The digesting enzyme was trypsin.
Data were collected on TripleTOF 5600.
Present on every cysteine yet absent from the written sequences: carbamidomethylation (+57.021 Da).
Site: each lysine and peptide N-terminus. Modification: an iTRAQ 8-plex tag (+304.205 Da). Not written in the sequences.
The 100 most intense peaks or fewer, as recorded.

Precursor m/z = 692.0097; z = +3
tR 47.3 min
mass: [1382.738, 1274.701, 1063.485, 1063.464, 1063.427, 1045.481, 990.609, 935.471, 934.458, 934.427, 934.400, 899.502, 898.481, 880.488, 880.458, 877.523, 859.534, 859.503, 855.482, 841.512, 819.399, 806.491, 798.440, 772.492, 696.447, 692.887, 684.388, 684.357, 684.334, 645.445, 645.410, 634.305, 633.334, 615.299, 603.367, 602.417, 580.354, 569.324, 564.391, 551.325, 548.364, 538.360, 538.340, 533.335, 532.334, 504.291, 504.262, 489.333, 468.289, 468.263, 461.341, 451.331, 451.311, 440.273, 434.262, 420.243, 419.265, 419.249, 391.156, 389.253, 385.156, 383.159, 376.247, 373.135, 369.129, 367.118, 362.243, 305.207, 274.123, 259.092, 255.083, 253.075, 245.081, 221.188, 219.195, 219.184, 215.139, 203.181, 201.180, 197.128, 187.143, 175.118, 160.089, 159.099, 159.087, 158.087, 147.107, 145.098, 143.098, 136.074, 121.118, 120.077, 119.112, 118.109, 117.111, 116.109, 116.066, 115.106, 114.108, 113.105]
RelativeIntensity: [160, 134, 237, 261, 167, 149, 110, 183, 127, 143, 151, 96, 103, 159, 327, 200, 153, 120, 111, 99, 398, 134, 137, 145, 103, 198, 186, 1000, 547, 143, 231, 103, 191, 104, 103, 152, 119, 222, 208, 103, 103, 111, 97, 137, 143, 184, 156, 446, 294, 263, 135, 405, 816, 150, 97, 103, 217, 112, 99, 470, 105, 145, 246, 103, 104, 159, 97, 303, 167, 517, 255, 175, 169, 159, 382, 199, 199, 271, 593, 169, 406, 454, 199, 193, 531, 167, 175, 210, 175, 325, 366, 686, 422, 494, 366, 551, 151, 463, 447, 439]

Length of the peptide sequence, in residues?
14 residues long.

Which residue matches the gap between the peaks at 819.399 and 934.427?
The gap equals 115.028 and corresponds to aspartate (D), which has a residue mass of 115.027.

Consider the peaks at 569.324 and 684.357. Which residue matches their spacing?
Observed difference: 115.033. Matching residue: aspartate (D). Residue mass: 115.027.

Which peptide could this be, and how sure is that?
YTDITLEDWEDTLR
Conf.: almost certain
Other possibilities: -

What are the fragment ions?
684.357 -> b3+, 116.109 -> reporter, 118.109 -> reporter, 389.253 -> y3+, 115.106 -> reporter, 175.118 -> y1+, 114.108 -> reporter, 113.105 -> reporter, 119.112 -> reporter, 819.399 -> y6+, 117.111 -> reporter, 121.118 -> reporter, 136.074 -> imm. Y, 1063.464 -> y8+, 569.324 -> b2+, 934.427 -> y7+, 898.481 -> b5+

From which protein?
DNA-directed RNA polymerase subunit (Ahy_A02g007728, A0A445EDP3), residues 1242 to 1255 (not unique: other genes encoding it, 2).

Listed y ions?
y1, y3, y6, y7 and y8.

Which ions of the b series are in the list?
b2, b3 and b5.

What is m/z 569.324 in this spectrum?
You are looking at b2+ at m/z 569.324, which corresponds to the first 2 residues (YT), charge 1+.